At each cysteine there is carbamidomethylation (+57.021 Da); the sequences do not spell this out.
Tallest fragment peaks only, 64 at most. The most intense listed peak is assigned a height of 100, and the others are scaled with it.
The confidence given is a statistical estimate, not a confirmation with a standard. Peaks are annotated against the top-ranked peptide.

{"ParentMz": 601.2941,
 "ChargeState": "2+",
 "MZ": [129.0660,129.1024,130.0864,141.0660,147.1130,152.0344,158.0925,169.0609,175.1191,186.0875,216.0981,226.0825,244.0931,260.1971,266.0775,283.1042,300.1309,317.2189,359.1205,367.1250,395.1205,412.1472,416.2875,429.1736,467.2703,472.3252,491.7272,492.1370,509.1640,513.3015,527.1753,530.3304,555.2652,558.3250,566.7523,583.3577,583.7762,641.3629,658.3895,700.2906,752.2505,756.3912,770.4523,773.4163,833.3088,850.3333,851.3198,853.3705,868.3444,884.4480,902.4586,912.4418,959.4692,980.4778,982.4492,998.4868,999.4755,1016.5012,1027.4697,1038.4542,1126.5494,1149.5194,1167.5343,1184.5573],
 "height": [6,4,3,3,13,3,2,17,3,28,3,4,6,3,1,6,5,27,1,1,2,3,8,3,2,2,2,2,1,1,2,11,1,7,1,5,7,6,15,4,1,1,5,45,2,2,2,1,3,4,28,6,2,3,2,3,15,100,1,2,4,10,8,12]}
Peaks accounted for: none made
Proposed peptides: no peptide assigned
Measured neutral mass: 1200.574 Da

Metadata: In terms of species, the sample is from Homo sapiens. Conditions of this sample: strain: Jurkat T cells with heavy-labelled Raji B cells; material: PD-1-OST affinity-purified complexes from cell lysate; extract: Strep-Tactin affinity purification. The proteins had been digested by trypsin. The experiment used Orbitrap Fusion Lumos as its mass spectrometer. Charge deconvolution was applied to those fragments whose charge was readable.